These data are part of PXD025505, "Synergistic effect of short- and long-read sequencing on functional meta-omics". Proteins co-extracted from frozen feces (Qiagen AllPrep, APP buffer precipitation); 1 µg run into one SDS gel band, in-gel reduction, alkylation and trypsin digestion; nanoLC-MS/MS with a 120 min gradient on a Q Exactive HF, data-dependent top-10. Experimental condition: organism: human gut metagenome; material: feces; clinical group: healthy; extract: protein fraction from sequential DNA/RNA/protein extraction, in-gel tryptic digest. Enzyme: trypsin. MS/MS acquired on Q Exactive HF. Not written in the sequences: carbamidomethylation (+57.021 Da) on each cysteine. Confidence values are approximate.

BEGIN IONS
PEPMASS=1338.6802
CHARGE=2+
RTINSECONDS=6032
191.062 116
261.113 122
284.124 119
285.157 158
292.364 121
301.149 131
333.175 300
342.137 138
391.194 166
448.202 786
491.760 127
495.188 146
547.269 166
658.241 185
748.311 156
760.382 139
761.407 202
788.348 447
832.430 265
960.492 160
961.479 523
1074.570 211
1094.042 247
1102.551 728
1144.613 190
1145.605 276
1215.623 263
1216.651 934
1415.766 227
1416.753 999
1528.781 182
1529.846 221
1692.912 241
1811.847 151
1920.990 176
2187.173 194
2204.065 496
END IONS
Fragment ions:
int PGE 284.124
b3 285.157
y3 333.175
int NYI 391.194
y4 448.202
y5 547.269
y7 761.407
y8 832.430
y9 961.479
y10 1074.570
y21-NH3 2+ 1094.042
y21 2+ 1102.551
y11 1145.605
y12 1216.651
y14 1416.753
y15 1529.846
y16 1692.912
y18 1920.990
y21 2204.065
Shortlist:
#1 GNLSTPGENNYISIAALEATLVN[Deamidated]GEK (prob. 99%)
Mods: deamidation on N23; Molecular formula: C115H186N30O43; Monoisotopic mass: 2675.3290 Da; Mass error: +6.3 ppm; Cleavages seen: 15 of 25; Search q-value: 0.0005; Observed mass: 2675.346 Da; Residues whose order the peaks leave open: G1-L3, S4-T5, P6-E8, S13-I14, T20-L21, G24-K26